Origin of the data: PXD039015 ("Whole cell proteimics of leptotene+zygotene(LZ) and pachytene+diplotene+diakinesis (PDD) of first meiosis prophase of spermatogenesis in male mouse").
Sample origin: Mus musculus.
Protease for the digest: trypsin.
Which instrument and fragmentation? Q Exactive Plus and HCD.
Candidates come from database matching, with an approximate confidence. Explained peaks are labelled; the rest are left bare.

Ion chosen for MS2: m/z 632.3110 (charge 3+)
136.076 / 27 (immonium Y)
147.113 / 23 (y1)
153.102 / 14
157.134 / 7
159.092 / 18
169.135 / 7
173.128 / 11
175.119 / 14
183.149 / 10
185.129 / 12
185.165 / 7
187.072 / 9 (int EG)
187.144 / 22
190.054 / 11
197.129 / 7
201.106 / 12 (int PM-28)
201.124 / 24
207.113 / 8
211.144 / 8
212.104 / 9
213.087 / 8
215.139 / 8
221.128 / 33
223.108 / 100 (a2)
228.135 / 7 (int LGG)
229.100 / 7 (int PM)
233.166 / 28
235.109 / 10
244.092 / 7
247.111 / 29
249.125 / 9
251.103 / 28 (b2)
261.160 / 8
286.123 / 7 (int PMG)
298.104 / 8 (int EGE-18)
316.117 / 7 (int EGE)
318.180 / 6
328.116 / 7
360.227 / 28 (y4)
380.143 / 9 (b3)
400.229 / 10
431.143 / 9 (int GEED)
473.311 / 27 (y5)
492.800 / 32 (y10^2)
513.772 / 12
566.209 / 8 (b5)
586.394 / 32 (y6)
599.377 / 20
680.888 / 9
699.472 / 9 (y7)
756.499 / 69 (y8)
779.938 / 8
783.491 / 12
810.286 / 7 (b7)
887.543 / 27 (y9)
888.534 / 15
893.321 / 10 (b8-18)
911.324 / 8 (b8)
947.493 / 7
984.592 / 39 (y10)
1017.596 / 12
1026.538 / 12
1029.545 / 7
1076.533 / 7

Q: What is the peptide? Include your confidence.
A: SYEGEEDTPMGLLLGGVK (99%)

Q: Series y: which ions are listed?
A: y1, y4, y5, y6, y7, y8, y9 and y10.

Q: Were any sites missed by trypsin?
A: Missed sites: 0.

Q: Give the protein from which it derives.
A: Ubiquitin carboxyl-terminal hydrolase 47 (Usp47, Q8BY87), residues 671 to 688.